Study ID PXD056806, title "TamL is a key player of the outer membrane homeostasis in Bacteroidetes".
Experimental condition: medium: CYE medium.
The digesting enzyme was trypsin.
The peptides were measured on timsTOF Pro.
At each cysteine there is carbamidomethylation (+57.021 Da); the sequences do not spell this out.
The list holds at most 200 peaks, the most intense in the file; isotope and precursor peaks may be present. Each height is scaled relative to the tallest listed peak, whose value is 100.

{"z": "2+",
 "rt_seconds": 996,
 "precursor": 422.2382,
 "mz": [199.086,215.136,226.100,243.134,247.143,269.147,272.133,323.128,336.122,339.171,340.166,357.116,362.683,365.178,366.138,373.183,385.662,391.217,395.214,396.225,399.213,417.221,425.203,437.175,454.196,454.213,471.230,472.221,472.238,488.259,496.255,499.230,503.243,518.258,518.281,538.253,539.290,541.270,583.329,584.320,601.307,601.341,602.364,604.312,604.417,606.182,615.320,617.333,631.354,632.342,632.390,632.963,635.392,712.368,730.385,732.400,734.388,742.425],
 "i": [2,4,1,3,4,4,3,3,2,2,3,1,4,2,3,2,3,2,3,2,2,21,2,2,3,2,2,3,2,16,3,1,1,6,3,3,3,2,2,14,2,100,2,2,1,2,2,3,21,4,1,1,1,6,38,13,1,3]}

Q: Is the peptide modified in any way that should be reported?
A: Negative.

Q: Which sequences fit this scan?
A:
1. LELAQNR | 99%

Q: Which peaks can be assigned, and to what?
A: 417.221 = y3; 488.259 = y4; 601.341 = y5; 730.385 = y6; 243.134 = b2; 272.133 = y2-NH3; 399.213 = y3-H2O; 471.230 = y4-NH3; 584.320 = y5-NH3; 712.368 = y6-H2O

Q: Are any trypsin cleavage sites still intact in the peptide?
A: Missed cleavages: none.

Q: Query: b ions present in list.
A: b2.